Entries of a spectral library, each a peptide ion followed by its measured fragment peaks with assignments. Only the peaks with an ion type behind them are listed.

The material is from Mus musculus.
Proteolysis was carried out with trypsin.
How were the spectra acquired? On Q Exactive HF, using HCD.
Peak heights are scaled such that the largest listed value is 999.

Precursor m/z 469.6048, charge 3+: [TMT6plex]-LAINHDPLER
102.055 45 imm. E
110.072 999 imm. H
112.087 39 imm. R-NH3
158.092 72 y1-NH3
175.119 429 y1
183.149 105 int PL-CO
211.144 67 int PL
230.170 272 intact tag
243.134 26 int LE
253.093 114 int HD
287.135 46 y2-NH3
304.162 41 y2
315.259 79 a1
340.187 42 int PLE
343.254 224 b1
381.229 82 b5-NH3^2
386.296 67 a2
389.742 28 b5^2
400.219 37 y3-NH3
414.291 524 b2
417.245 53 y3
438.742 46 b6-NH3^2
447.256 54 b6^2
497.272 99 y4-NH3
499.381 56 a3
514.299 962 y4
527.376 277 b3
613.423 66 a4
629.325 61 y5
641.419 430 b4
Match confidence: 99%

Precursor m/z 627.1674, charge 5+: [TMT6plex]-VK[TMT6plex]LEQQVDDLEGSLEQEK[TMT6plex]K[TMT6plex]
101.071 97 imm. Q
102.055 151 imm. E
173.129 39 int SL-CO
183.113 41 int SL-H2O
201.123 78 int SL
215.139 38 int LE-CO
230.170 409 intact tag
243.134 62 int LE
329.238 42 b1
343.752 70 b2^2
367.270 119 y2^2
376.276 252 y1
400.294 163 b3^2
431.792 93 y3^2
464.815 399 b4^2
487.307 60 y4-NH3^2
495.821 247 y4^2
528.844 395 b5^2
551.337 56 y5-H2O^2
560.342 350 y5^2
592.874 561 b6^2
616.884 148 y6^2
642.408 106 b7^2
660.400 111 y7^2
688.911 515 y8^2
699.922 202 b8^2
744.428 94 y9-H2O^2
748.429 44 b9-H2O^2
748.923 89 b9-NH3^2
753.432 236 y9^2
757.435 999 b9^2
809.975 44 y10^2
813.978 100 b10^2
878.498 48 b11^2
925.002 41 y12^2
928.624 41 b4
Match confidence: 99%